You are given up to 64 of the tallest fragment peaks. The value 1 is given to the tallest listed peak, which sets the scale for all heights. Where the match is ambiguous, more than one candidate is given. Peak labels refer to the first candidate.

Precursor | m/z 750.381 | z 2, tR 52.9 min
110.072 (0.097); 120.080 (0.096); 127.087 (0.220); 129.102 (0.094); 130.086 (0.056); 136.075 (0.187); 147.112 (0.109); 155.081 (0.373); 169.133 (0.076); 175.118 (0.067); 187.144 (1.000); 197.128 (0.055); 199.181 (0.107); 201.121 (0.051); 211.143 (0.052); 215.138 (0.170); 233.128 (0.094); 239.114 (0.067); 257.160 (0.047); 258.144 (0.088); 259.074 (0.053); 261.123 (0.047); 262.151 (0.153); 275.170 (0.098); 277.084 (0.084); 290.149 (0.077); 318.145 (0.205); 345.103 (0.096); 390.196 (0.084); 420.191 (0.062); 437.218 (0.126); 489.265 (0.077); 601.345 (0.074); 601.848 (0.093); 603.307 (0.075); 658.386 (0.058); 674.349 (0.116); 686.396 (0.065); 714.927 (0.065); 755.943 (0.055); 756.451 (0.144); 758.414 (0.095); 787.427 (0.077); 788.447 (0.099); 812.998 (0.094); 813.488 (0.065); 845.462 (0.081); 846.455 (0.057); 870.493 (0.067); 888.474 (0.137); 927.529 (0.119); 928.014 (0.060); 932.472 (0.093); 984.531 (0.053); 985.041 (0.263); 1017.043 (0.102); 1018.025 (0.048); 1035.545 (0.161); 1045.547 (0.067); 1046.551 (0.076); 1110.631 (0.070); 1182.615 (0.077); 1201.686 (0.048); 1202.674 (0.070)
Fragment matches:
| m/z | ion |
|---|---|
| 120.080 | immonium F |
| 127.087 | a2 |
| 129.102 | y1-H2O |
| 130.086 | y1-NH3 |
| 136.075 | immonium Y |
| 147.112 | y1 |
| 155.081 | b2 |
| 257.160 | y2-H2O |
| 258.144 | y2-NH3 |
| 275.170 | y2 |
| 290.149 | a3 |
| 318.145 | b3 |
| 390.196 | y3 |
| 489.265 | y4 |
| 603.307 | y5 |
| 674.349 | y6 |
| 787.427 | y7 |
| 888.474 | y8 |
| 1035.545 | y9 |
| 1182.615 | y10 |
Possible peptides:
  GPYFFTLANVDQK (confidence 99%)
Mods: none
Molecular formula: C71H102N16O20
Monoisotopic mass: 1498.7456 Da
Share of listed intensity explained: 35%
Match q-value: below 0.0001
Neutral mass: 1498.747 Da
Residues the ladder does not order: G1-P2

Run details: The digesting enzyme was trypsin. The instrument was Q Exactive, and the fragmentation method was HCD.